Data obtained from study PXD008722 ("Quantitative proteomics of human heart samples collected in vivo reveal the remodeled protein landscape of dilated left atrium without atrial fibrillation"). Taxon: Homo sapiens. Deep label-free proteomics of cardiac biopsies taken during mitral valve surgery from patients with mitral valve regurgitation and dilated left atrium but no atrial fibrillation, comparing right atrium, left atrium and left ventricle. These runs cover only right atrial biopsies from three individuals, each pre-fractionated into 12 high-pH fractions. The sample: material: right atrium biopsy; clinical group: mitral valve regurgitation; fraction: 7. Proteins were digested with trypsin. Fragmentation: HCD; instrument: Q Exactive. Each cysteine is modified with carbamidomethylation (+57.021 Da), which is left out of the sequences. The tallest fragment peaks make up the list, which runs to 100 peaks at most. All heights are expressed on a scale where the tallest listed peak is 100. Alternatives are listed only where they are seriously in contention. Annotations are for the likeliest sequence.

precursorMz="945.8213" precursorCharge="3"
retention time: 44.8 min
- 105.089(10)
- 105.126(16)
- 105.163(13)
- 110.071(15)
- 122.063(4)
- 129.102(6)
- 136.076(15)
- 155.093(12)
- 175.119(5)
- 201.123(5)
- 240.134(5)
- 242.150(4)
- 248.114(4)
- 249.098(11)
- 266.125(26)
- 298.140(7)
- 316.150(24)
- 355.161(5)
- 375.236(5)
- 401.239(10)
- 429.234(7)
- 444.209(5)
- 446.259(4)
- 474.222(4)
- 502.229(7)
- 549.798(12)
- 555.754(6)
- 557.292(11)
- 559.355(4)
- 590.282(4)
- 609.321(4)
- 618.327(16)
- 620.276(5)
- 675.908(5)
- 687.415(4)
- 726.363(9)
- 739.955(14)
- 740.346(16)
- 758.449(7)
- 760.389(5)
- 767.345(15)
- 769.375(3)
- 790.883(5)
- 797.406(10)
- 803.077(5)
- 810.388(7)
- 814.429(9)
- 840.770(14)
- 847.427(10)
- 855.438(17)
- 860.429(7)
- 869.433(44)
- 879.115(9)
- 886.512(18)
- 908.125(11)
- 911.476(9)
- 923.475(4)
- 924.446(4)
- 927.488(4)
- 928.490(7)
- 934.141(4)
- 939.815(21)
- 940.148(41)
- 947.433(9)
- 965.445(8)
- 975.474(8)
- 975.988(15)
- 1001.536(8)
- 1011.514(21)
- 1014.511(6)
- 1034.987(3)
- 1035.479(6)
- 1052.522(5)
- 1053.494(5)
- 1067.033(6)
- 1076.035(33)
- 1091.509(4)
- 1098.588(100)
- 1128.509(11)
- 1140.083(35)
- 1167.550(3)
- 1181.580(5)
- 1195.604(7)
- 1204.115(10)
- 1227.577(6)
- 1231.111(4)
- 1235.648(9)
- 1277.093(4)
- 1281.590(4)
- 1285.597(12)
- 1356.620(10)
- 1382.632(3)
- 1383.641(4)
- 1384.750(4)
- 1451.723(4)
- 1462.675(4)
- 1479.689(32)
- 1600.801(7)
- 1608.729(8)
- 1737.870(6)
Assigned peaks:
- 175.119: y1 +R
- 375.236: y3 +LS
- 559.355: y5 +AI
- 687.415: y6 +Q
- 758.449: y7 +A
- 886.512: y8 +Q
- 1001.536: y9 +D
- 1098.588: y10 +P
- 549.798: y10^2
- 1235.648: y11 +H
- 618.327: y11^2
- 1451.723: y13 +SE
- 726.363: y13^2
- 790.883: y14^2 +E
- 847.427: y15^2 +L
- 911.476: y16^2 +K
- 975.988: y17^2 +E
- 1011.514: y18^2 +A
- 1076.035: y19^2 +E
- 1140.083: y20^2 +K
- 1204.115: y21^2 +Q
- 840.770: y22^3 +L
- 879.115: y23^3 +D
- 908.125: y24^3 +S
- 201.123: b2 +LS
- 316.150: b3 +D
- 429.234: b4 +L
- 557.292: b5 +Q
- 814.429: b7 +KE
- 1014.511: b9 +AE
- 1600.801: b14
- 1737.870: b15 +H
- 869.433: b15^2
- 975.474: b17^2 +PD
- 1231.111: b22^2
- 609.321: y11-18^2
- 1067.033: y19-18^2
- 1195.604: y21-17^2
- 298.140: b3-18
- 797.406: b7-17
- 860.429: b15-18^2
- 401.239: a4
- 939.815: prec-18^3
- 940.148: prec-17^3
- 242.150: internal LQ
- 444.209: internal SDLQ
- 110.071: imm. H
Rank 1: LSDLQKEAEKLESEHPDQAQAILSR (prob. 99%)
PTMs: none | Elemental formula: C120H199N35O44 | Calculated monoisotopic mass: 2834.4410 Da | Error: +0.4 ppm | Backbone bonds with an ion: 21 of 24 | Organism: Homo sapiens | Residues whose order the peaks leave open: S13-E14, A21-I22, L23-S24